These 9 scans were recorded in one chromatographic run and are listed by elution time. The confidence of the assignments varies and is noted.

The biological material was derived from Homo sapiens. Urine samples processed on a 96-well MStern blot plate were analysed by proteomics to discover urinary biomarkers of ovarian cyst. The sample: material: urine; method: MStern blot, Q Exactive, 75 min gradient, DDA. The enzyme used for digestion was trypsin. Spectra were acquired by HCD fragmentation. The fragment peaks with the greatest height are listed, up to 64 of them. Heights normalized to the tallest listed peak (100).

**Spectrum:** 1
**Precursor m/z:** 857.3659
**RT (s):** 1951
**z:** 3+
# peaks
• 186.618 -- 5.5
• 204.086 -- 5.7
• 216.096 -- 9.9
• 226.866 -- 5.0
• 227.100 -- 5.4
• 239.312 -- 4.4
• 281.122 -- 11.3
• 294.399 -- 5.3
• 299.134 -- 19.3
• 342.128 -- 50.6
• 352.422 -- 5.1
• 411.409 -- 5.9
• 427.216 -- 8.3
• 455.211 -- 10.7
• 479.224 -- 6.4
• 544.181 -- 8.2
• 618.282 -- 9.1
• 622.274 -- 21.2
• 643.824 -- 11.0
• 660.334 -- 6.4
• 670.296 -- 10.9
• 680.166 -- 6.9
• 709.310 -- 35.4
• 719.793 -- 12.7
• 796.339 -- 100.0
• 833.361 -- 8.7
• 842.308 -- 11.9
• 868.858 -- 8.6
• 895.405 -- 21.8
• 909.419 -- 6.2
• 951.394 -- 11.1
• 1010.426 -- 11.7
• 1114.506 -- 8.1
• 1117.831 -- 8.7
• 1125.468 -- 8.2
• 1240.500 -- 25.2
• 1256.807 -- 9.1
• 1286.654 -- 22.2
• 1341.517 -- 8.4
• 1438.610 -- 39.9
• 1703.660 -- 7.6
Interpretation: TNPEDIYPSNPTDDDVSSGSSSER picked at isotope +1
Match confidence: fairly confident, 90%
Peak annotations:
mz,ion
796.34,y(8)
342.13,int PED
1438.61,y(14)
709.31,y(7)
1240.50,y(12)
895.41,y(9)
622.27,y(6)
299.13,int PSN
719.79,y(14)++
1010.43,y(10)
281.12,int PSN-H2O
670.30,b(6)
455.21,int PEDI
216.10,b(2)
833.36,b(7)
868.86,y(17)++
1341.52,y(13)
1125.47,y(11)
544.18,int PTDDD
227.10,int PE

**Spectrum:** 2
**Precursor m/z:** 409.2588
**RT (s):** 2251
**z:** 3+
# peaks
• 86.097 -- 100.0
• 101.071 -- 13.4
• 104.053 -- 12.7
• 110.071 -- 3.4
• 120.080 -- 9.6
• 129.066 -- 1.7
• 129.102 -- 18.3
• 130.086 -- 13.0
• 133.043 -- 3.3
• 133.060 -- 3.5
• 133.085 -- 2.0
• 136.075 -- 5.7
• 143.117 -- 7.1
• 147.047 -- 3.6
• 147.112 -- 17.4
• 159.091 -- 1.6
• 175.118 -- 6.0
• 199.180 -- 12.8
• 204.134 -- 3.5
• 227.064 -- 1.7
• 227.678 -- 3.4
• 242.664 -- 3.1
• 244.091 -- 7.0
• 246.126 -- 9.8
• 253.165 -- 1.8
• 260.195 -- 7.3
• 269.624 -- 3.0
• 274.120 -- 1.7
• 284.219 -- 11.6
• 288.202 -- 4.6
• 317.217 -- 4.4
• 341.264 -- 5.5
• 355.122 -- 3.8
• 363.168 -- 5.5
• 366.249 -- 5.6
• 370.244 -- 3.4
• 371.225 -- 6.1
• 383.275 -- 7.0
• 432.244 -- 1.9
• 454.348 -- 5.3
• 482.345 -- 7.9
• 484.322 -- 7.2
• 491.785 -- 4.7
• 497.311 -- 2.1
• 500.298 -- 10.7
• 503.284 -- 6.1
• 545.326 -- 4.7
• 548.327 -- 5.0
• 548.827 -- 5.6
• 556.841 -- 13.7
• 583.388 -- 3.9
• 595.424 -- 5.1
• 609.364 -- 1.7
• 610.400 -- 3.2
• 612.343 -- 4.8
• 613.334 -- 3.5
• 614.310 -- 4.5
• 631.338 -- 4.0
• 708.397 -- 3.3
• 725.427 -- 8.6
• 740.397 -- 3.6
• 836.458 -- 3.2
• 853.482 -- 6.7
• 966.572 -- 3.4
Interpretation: LIRVLQDQLK
Match confidence: confident, 99%
Peak annotations:
mz,ion
86.10,L/I immonium
129.10,y(1)-H2O
147.11,y(1)
556.84,y(9)++
101.07,Q immonium
130.09,y(1)-NH3
199.18,a(2)
500.30,y(8)++
482.35,b(4)
260.20,y(2)
383.28,b(3)
244.09,int QD
371.23,y(3)-NH3
503.28,y(4)
366.25,b(3)-NH3
548.83,y(9)-NH3++ iso1
454.35,a(4)
595.42,b(5)
548.33,y(9)-NH3++
491.79,y(8)-NH3++
614.31,y(5)-NH3
631.34,y(5)
613.33,y(5)-H2O
370.24,y(3)-H2O
966.57,b(8)

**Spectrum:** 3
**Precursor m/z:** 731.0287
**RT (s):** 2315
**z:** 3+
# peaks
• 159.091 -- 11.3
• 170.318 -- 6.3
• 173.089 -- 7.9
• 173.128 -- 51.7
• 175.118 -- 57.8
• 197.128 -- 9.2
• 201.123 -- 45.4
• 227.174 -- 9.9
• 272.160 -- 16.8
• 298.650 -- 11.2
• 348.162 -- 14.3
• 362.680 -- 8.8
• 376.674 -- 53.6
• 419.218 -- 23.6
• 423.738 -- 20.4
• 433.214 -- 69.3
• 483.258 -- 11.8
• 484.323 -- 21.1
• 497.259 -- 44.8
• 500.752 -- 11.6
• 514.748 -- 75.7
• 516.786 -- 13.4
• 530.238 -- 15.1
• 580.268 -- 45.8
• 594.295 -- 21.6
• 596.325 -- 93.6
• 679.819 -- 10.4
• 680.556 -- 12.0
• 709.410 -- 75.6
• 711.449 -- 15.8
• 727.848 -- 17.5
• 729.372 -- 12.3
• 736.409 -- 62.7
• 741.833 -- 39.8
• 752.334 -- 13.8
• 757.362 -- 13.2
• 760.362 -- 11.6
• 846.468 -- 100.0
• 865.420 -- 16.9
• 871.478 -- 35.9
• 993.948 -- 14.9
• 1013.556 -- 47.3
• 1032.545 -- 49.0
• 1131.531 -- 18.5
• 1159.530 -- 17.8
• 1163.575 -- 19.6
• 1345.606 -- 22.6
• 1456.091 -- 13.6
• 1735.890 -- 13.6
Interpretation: GARDSHAGLYMWHLVGHQR
Match confidence: confident, 99%
Peak annotations:
mz,ion
846.47,y(7)
596.33,y(5)
514.75,b(10)++
709.41,y(6)
433.21,b(9)++
175.12,y(1)
376.67,b(8)++
1032.55,y(8)
580.27,b(11)++
497.26,y(4)
741.83,b(13)++
1345.61,b(12)
423.74,y(7)++
1163.58,y(9)
1131.53,a(11)
1159.53,b(11)
865.42,b(9)
348.16,b(7)++
752.33,b(8)
159.09,W immonium

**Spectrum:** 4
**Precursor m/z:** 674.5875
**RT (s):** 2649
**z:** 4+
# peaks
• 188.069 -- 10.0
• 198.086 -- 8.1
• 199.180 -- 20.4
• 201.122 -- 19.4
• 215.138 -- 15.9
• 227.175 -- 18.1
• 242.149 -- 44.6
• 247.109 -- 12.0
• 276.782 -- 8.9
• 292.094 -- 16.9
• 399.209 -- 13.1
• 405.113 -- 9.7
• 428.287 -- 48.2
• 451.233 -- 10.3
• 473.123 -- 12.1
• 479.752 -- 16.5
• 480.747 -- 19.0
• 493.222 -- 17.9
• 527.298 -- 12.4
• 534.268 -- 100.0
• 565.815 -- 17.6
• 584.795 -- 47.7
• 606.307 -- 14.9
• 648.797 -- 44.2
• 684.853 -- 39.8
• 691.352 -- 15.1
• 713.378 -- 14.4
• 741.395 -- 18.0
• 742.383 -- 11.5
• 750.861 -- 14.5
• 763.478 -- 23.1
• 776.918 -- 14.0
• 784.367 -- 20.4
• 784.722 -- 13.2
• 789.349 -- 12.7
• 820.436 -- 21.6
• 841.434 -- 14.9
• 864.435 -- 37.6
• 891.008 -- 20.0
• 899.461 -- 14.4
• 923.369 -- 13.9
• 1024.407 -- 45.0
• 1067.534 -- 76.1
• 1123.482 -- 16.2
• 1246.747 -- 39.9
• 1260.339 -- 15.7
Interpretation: QSNNKYAASSYLSLTPEQWKSHR
Match confidence: fairly confident, 90%
Peak annotations:
mz,ion
534.27,y(8)++
1067.53,y(8)
584.80,y(9)++
684.85,y(11)++
741.40,y(12)++
841.43,y(6)
713.38,y(5)
399.21,y(3)
789.35,b(7)-NH3
527.30,y(4)
198.09,b(2)-H2O

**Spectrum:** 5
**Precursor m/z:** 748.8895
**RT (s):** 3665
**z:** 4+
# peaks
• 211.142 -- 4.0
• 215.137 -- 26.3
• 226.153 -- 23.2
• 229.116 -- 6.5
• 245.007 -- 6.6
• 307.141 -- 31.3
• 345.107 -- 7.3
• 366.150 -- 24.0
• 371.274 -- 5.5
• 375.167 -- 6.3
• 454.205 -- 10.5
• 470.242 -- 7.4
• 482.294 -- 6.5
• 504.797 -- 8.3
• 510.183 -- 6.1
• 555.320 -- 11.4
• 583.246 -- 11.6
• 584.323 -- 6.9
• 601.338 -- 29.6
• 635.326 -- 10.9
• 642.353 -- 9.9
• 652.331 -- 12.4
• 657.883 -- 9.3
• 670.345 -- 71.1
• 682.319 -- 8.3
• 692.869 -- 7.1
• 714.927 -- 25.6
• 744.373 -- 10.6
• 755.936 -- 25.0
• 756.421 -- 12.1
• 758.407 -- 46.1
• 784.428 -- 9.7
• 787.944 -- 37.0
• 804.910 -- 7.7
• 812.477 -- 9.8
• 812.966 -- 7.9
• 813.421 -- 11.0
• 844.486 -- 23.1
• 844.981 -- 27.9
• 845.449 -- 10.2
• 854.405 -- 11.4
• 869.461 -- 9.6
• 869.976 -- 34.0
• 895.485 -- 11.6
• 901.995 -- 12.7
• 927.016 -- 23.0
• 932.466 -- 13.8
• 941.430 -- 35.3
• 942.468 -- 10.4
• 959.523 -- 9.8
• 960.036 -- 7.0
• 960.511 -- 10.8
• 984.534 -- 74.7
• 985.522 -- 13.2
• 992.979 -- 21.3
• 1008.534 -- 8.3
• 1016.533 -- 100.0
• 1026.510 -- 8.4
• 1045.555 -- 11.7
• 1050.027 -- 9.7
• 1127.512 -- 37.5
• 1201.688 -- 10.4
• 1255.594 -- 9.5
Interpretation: REPSLSPKLTC(+57.02)LQNLKWSTAVEFC(+57.02)K
Match confidence: confident, 99%
Peak annotations:
mz,ion
670.35,b(6)
1127.51,y(9)
941.43,y(8)
307.14,y(2)
992.98,y(16)++
652.33,b(6)-H2O
895.49,b(8)
583.25,y(4)
854.41,y(7)
555.32,b(10)++
635.33,b(11)++
744.37,precursor-H2O++++
454.21,y(3)
942.47,y(15)++
642.35,a(6)
869.46,b(15)++
1255.59,y(10)
682.32,y(5)
504.80,b(9)++
470.24,b(4)
375.17,int LTC(+57.02)

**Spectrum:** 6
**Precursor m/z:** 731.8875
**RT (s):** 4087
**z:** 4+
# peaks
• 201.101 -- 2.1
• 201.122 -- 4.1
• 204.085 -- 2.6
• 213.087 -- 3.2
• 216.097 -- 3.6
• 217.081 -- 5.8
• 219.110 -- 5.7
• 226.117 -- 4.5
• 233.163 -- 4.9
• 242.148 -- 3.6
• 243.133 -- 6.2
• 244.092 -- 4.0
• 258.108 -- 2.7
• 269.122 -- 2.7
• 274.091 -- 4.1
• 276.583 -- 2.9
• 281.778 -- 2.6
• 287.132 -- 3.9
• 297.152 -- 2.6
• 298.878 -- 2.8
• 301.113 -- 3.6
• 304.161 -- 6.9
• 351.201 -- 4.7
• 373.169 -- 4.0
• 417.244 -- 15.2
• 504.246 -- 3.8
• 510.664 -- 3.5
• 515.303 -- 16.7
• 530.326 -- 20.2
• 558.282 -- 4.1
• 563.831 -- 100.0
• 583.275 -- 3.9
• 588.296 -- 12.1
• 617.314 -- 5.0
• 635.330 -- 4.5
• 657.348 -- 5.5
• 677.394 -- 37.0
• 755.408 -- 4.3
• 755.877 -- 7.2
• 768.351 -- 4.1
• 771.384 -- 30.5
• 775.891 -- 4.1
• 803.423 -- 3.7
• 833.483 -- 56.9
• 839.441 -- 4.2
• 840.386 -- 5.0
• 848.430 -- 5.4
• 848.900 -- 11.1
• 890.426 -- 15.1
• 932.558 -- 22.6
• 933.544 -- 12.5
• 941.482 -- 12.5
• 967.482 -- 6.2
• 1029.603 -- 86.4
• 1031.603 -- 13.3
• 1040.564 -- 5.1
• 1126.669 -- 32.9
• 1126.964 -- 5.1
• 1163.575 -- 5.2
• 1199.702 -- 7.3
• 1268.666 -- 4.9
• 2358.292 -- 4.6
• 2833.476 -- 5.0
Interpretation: DKEGKVFYSITGQGADTPPVGVFIIER picked at isotope +1
Match confidence: fairly confident, 90%
Peak annotations:
mz,ion
563.83,y(10)++
1029.60,y(9)
833.48,y(7)
677.39,y(5)
1126.67,y(10)
932.56,y(8)
530.33,y(4)
515.30,y(9)++
417.24,y(3)
890.43,b(17)-H2O++
848.90,b(16)++
755.88,b(14)++
304.16,y(2)
243.13,int IE
967.48,b(8)
217.08,int DT
657.35,b(6)
840.39,b(16)-NH3++
351.20,int PPVG
226.12,b(2)-H2O
558.28,b(5)
201.12,int SI
244.09,int GAD
373.17,b(3)
287.13,y(2)-NH3
504.25,b(14)+++

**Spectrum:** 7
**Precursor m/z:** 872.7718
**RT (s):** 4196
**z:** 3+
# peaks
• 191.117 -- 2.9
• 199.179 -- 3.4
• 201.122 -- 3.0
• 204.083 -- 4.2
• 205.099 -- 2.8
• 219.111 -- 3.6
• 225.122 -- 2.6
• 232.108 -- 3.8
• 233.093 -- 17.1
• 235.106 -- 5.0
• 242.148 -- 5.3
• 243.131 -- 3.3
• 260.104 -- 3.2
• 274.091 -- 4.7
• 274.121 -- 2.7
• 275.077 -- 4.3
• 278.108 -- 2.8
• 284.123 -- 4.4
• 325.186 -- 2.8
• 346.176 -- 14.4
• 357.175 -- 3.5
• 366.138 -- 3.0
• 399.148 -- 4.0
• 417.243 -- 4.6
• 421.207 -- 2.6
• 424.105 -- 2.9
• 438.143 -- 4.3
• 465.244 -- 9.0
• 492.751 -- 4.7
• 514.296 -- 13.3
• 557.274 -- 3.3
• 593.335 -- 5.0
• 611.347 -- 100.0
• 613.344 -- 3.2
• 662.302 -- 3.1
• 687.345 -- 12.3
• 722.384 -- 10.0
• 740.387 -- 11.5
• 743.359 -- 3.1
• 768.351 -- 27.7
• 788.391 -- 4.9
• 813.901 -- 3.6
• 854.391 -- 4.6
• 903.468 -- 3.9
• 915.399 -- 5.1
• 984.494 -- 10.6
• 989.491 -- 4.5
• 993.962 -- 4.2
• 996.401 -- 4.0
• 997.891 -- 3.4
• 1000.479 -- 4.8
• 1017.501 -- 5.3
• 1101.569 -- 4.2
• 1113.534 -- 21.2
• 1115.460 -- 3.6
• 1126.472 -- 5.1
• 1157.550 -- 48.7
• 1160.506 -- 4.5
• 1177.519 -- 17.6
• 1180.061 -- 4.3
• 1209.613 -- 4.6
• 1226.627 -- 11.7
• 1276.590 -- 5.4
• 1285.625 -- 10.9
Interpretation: LQGVEETNIELLVC(+57.02)NYEPPGNVK picked at isotope +1
Match confidence: fairly confident, 90%
Peak annotations:
mz,ion
611.35,y(6)
1113.53,b(10)
1177.52,y(10)
514.30,y(5)
1226.63,b(11)
740.39,y(7)
984.49,b(9)
722.38,y(7)-H2O
465.24,int PPGNV
1276.59,y(11)
242.15,b(2)
1017.50,y(9)
854.39,b(8)-NH3
417.24,y(4)
1160.51,y(10)-NH3
438.14,int C(+57.02)NY
275.08,int C(+57.02)N
232.11,int VC(+57.02)-CO
357.18,int NIE
243.13,int IE
260.10,int VC(+57.02)
225.12,b(2)-NH3

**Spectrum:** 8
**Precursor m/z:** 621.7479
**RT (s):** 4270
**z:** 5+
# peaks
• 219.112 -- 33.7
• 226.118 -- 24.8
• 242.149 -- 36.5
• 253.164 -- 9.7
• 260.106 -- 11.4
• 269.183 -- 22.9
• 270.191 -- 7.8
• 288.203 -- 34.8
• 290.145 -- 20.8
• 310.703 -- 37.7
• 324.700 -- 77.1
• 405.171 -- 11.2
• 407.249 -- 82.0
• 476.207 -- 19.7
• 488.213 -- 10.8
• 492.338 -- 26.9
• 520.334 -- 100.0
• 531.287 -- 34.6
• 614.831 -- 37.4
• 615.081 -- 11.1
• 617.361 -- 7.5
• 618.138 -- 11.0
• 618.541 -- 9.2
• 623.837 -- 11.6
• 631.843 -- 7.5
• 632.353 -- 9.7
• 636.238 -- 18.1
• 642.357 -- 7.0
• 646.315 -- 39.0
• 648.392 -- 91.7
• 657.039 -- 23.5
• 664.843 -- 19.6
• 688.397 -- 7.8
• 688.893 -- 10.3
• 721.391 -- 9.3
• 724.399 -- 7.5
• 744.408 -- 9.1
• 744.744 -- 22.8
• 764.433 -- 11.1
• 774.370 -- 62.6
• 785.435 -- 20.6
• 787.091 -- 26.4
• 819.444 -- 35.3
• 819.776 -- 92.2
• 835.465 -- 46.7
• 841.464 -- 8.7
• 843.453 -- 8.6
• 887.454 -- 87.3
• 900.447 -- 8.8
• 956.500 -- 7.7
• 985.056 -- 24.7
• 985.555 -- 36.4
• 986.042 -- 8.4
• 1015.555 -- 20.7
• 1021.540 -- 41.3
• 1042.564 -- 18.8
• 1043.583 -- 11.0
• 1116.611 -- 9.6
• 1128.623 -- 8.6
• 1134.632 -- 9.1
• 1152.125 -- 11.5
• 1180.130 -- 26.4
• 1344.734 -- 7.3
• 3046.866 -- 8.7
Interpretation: IRHIQPGAFDTLDRLLELKLQDNELR picked at isotope +1
Match confidence: fairly confident, 90%
Peak annotations:
mz,ion
520.33,b(4)
819.78,y(21)+++ iso1
648.39,b(5)
887.45,y(7)
407.25,b(3)
324.70,b(5)++
774.37,y(6)
646.32,y(5)
242.15,int IQ
985.56,y(16)++ iso1
819.44,y(21)+++
288.20,y(2)
531.29,y(4)
219.11,int AF
492.34,a(4)
787.09,y(20)+++
1180.13,y(20)++
226.12,int QP
985.06,y(16)++
657.04,y(16)+++
744.74,y(18)+++ iso1
1015.56,y(8)
785.44,b(7)-NH3
1042.56,y(17)++
618.14,precursor-NH3^5
488.21,int PGAFD
253.16,b(2)-NH3
744.41,y(18)+++
1128.62,y(9)
270.19,b(2)

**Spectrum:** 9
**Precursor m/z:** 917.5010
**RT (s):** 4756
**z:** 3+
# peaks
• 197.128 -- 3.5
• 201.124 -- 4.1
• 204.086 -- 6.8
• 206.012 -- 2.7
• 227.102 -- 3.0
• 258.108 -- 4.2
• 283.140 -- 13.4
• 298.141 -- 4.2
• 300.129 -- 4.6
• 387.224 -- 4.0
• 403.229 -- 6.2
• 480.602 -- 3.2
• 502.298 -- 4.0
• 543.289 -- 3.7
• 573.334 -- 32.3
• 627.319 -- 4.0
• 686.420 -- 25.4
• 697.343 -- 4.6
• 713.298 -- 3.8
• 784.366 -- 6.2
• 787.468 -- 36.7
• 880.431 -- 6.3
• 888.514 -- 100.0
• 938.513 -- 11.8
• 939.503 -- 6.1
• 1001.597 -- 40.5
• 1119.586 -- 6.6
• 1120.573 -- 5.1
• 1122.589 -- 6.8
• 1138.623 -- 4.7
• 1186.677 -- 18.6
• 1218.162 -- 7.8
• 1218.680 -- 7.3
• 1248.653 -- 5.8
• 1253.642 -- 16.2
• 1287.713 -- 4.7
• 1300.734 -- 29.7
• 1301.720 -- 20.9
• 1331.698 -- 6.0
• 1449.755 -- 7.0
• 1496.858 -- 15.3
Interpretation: LSDPANWLKIDPVNGQITTIAVLDR picked at isotope +1
Match confidence: leaning, 80%
Lower-ranked matches: LSDPANWLKIDPVN(+0.98)GQITTIAVLDR - doubtful, 5%
The 1 Da shift has two readings: isotope or deamidation.
Peak annotations (first sequence):
mz,ion
888.51,y(8)
1001.60,y(9)
787.47,y(7)
573.33,y(5)
1300.73,y(12)
686.42,y(6)
1186.68,y(11)
1253.64,b(11)
1496.86,y(14)
283.14,int PAN
1449.76,b(13)
880.43,b(8)-NH3
403.23,y(3)
784.37,b(7)
1138.62,b(10)
300.13,int NGQ
298.14,b(3)-H2O
201.12,b(2)
387.22,int TTIA
627.32,b(11)++
502.30,y(4)
197.13,int PV